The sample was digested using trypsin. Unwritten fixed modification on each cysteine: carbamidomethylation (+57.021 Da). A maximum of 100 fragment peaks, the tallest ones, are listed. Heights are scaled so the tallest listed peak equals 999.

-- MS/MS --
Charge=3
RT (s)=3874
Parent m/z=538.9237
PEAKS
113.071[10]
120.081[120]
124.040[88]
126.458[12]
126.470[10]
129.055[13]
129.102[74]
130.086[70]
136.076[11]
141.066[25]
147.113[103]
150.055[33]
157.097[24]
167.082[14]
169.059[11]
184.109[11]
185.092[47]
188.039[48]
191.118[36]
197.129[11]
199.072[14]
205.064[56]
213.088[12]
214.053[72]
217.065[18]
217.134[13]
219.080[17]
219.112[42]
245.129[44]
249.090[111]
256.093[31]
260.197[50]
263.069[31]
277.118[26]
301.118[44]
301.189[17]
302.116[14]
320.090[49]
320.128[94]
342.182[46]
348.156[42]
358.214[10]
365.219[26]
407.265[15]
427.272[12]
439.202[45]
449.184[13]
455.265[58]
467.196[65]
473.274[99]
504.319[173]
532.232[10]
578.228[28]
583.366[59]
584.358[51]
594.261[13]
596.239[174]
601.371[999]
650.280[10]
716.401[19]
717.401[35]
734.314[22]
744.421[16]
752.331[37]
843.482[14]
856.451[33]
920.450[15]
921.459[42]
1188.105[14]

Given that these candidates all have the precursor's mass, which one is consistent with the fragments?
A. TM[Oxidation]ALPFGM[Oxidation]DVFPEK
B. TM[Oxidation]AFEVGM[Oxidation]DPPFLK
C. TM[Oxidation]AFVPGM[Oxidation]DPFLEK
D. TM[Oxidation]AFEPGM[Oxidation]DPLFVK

B = TM[Oxidation]AFEVGM[Oxidation]DPPFLK.

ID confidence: firm
Ions assigned: {"Imm-F": 120.081, "y1-H2O": 129.102, "y1-NH3": 130.086, "y1": 147.113, "internal VG": 157.097, "b2-CH4SO": 185.092, "internal AF-CO": 191.118, "internal GM[Oxidation]": 205.064, "internal DP": 213.088, "internal PF-CO": 217.134, "internal M[Oxidation]A": 219.080, "internal AF": 219.112, "internal PF": 245.129, "b2": 249.090, "y2": 260.197, "internal M[Oxidation]D": 263.069, "internal FE": 277.118, "y5 2+": 301.189, "b3-H2O": 302.116, "internal GM[Oxidation]D": 320.090, "b3": 320.128, "internal PPF": 342.182, "internal AFE": 348.156, "internal PFL": 358.214, "y3": 407.265, "a4": 439.202, "b4-H2O": 449.184, "internal PPFL": 455.265, "b4": 467.196, "y4": 504.319, "b5-H2O": 578.228, "b5": 596.239, "y5": 601.371, "y6": 716.401, "b7-H2O": 734.314, "b7": 752.331, "y8-CH4SO": 856.451, "y8": 920.450}